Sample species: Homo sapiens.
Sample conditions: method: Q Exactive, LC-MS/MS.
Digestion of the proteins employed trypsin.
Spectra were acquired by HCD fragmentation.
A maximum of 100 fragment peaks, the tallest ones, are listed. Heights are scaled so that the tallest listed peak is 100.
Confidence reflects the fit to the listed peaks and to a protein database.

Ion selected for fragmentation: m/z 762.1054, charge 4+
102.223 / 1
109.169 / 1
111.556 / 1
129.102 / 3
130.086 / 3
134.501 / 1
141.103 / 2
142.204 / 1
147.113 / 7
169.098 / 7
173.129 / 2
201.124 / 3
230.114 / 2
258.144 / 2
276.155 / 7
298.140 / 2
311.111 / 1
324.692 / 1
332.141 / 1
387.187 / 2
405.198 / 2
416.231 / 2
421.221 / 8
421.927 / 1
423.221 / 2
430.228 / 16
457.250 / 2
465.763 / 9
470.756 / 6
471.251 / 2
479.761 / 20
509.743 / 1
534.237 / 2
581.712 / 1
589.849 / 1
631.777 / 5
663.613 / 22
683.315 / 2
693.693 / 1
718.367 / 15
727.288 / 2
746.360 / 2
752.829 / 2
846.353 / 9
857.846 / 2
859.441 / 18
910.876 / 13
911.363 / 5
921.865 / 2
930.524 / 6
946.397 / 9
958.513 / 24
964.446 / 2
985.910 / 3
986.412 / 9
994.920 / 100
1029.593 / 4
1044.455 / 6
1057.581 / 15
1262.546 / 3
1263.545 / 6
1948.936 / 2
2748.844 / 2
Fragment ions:
- y1 +K, 147.113
- y2 +E, 276.155
- y3 +E, 405.198
- y4 +E, 534.237
- y5++ +E, 332.141
- y10, 1262.546
- y10++, 631.777
- y14++, 846.353
- y15++ +E, 910.876
- y16++ +A, 946.397
- y17++ +P, 994.920
- y17+++, 663.613
- y18++ +V, 1044.455
- b3 +IC[Carbamidomethyl]R, 430.228
- b7, 859.441
- b8 +V, 958.513
- b8++, 479.761
- b9 +V, 1057.581
- y1-H2O, 129.102
- y1-NH3, 130.086
- y2-H2O, 258.144
- y3-H2O, 387.187
- y17-H2O++, 985.910
- y17-NH3++, 986.412
- b7-H2O++, 421.221
- b8-H2O++, 470.756
- b8-NH3++, 471.251
- a8, 930.524
- a9, 1029.593
- PA-CO internal, 141.103
- PA internal, 169.098
- TV-CO internal, 173.129
- TV internal, 201.124
- TQ internal, 230.114
- PAE internal, 298.140
Peptide matches: {"IC[Carbamidomethyl]RTVTQVVPAEGQEN[Deamidated]GQREEEEEEK": "highly likely, 90%", "IC[Carbamidomethyl]RTVTQVVPAEGQ[Deamidated]ENGQREEEEEEK": "less likely, 5%"}
Localization is not certain.
Mods: carbamidomethylation on C2 and deamidation on N16; Chemical formula: C123H201N37O51S; Monoisotopic mass: 3044.3993 Da; Precursor mass error: -2.2 ppm; Backbone bonds with an ion: 13 of 25; Organism: Homo sapiens; Measured neutral mass: 3044.392 Da; Residues the ladder does not order: I1-R3, T4-Q7, G13-N16, G17-E21